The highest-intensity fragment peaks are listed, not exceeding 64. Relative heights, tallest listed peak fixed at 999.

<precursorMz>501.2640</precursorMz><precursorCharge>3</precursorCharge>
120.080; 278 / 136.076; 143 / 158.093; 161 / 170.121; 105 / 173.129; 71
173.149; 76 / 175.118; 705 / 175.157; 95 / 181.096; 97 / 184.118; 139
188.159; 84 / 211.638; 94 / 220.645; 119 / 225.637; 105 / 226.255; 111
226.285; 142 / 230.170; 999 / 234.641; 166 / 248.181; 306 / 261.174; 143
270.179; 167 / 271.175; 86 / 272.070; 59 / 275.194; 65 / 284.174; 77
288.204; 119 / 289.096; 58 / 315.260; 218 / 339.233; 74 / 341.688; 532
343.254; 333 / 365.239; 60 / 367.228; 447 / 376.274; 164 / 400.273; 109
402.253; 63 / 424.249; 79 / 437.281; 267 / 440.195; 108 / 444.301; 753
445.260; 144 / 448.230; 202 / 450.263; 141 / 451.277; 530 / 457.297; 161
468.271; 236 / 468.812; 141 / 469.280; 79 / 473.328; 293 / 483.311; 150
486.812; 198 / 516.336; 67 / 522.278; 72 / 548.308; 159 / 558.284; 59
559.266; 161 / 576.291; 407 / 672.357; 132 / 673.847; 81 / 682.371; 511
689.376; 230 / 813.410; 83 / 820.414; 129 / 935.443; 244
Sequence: (tmt)-HTVDMLQC(cam)LR
Confidence: firm
Formula: C60[13C]4H109N18[15N]O18S2
Precursor error: -2.8 ppm
Cleavages seen: 9 of 9
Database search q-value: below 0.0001
Protein's organism: Homo sapiens
Neutral mass: 1500.770 Da
Order not fixed by the main ion series: none
Peak labels: 158.093 = y1-NH3, 175.118 = y1, 184.118 = b1++, 225.637 = b2-H2O++, 230.170 = cleaved tag, 234.641 = b2++, 271.175 = y2-NH3, 284.174 = b3++, 288.204 = y2, 289.096 = internal QC(cam), 339.233 = a1, 341.688 = b4++, 367.228 = b1, 448.230 = y3, 450.263 = b2-H2O, 468.271 = b2, 559.266 = y4-NH3, 576.291 = y4, 682.371 = b4, 689.376 = y5, 813.410 = b5, 820.414 = y6, 935.443 = y7

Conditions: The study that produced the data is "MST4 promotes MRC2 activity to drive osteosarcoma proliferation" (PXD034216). Sample organism: Homo sapiens. Experimental condition: strain: SaOS-2; material: osteosarcoma cells; tmt mix: MST4 overexpression and empty vector control, three replicates each. Proteolysis was carried out with trypsin. Fragmentation: HCD; instrument: Orbitrap Fusion.